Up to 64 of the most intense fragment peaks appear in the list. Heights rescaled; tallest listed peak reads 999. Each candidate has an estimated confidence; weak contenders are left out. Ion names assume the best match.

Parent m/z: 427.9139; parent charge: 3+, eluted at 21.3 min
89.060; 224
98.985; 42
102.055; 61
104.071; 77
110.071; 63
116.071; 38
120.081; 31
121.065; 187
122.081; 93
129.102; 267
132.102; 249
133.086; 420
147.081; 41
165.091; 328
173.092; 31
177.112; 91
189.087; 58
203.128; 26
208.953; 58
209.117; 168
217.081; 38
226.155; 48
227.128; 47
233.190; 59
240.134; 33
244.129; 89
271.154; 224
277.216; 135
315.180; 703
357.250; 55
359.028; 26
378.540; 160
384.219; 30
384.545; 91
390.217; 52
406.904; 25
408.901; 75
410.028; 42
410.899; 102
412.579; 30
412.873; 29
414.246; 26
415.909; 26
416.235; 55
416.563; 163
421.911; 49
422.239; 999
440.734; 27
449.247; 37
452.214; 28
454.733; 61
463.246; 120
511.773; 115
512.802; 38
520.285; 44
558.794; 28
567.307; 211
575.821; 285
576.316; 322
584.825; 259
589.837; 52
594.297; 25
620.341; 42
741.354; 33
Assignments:
mz,ion
132.102,y1
357.250,y3
512.802,y8^2
414.246,b3
463.246,b7^2
511.773,b8^2
575.821,b9^2
240.134,b2-H2O
121.065,b2-NH3^2
454.733,b7-NH3^2
567.307,b9-NH3^2
421.911,precursor-H2O^3
422.239,precursor-NH3^3
102.055,imm(E)
Sequences that fit:
- KERPEREPKL (confidence 99%)
Modifications: none; Theoretical neutral mass: 1280.7201 Da; Precursor error: -0.2 ppm; Bonds covered: 5 of 9; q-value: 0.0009; From protein: SH3 domain-containing kinase-binding protein 1 (SH3KBP1, Q96B97); Residues: 379-388; Taxon: Homo sapiens

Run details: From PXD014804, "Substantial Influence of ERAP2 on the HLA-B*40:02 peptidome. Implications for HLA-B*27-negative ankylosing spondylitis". The origin of the sample is Homo sapiens. Sample conditions: strain: HMy2.C1R transfected with HLA-B*40:02; material: B lymphoblastoid cells; extract: HLA class I-bound peptides (W6/32 immunoaffinity, acid elution). The peptides went into the measurement without being digested by a protease. Acquisition: HCD on Q Exactive.